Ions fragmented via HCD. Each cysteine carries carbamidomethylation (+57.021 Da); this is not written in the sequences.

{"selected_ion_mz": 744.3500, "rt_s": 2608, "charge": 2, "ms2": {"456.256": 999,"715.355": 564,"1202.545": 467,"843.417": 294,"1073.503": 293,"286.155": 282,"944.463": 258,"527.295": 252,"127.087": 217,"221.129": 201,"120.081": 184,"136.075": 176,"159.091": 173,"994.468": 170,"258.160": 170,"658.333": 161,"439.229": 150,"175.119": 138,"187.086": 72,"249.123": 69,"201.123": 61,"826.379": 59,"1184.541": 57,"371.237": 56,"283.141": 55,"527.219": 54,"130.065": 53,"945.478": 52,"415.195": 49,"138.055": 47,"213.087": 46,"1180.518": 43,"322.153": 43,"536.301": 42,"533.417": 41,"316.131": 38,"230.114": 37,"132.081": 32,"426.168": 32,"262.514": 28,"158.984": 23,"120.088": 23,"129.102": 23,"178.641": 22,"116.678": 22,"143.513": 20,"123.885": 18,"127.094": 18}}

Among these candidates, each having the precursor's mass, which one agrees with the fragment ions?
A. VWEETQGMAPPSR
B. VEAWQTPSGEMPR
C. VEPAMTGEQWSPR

Candidate A. How many b and y ions does each candidate match? 11 for A, 2 for B and 1 for C.

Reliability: very high, 99%
Matched peaks: y4 456.256; y7 715.355; y11 1202.545; y8 843.417; y10 1073.503; b2 286.155; y9 944.463; y5 527.295; imm. W 159.091; a2 258.160; y6 658.333; y4-NH3 439.229; y1 175.119; y8-NH3 826.379; y11-H2O 1184.541; b3 415.195; int. WE 316.131; int. TQ 230.114